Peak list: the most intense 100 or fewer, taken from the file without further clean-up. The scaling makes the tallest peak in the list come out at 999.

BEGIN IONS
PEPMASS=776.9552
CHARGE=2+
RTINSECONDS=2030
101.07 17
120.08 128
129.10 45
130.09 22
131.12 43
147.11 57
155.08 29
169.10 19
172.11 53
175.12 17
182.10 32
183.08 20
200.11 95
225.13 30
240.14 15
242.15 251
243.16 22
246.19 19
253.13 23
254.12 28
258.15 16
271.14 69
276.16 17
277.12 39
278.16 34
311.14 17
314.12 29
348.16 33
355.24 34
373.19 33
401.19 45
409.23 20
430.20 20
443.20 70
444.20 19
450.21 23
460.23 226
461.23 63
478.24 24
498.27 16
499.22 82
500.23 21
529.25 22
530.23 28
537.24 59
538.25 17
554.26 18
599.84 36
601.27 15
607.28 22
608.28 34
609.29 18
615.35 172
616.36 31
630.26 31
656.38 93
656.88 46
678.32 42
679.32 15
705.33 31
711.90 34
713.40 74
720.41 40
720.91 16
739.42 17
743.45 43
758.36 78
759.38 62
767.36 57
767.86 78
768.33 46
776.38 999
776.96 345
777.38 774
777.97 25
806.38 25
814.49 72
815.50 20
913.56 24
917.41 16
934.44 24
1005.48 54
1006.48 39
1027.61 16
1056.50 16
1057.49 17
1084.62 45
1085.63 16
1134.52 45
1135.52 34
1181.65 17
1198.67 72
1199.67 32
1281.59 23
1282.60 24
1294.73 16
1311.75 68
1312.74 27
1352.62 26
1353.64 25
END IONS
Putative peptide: IQINGNVAKPSANVK, almost certain
Molecular formula: C67H117N21O21
Calculated monoisotopic mass: 1551.8733 Da
Organism: Brochothrix thermosphacta
Order not fixed by the main ion series: P10-N13
Interpreted peaks: 101.07 -> imm. Q; 129.10 -> y1-H2O; 130.09 -> y1-NH3; 147.11 -> y1; 225.13 -> b2-NH3; 242.15 -> b2; 243.16 -> b2 isotope; 246.19 -> y2; 271.14 -> int(GNV); 355.24 -> b3; 599.84 -> y12²⁺; 615.35 -> y6; 616.36 -> y6 isotope; 656.38 -> y13²⁺; 656.88 -> y13²⁺ isotope; 711.90 -> y14-NH3²⁺; 720.41 -> y14²⁺; 739.42 -> b7; 743.45 -> y7; 776.96 -> prec²⁺; 814.49 -> y8; 913.56 -> y9; 1027.61 -> y10; 1084.62 -> y11; 1085.63 -> y11 isotope; 1181.65 -> y12-NH3; 1198.67 -> y12; 1199.67 -> y12 isotope; 1294.73 -> y13-NH3; 1311.75 -> y13

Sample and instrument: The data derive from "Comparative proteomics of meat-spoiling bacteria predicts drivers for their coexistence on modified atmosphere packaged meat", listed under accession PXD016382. The sample: material: bacterial cells; medium: meat simulation medium; time: exponential growth phase. Protein digestion was performed with trypsin. Acquired on Q Exactive HF-X with HCD.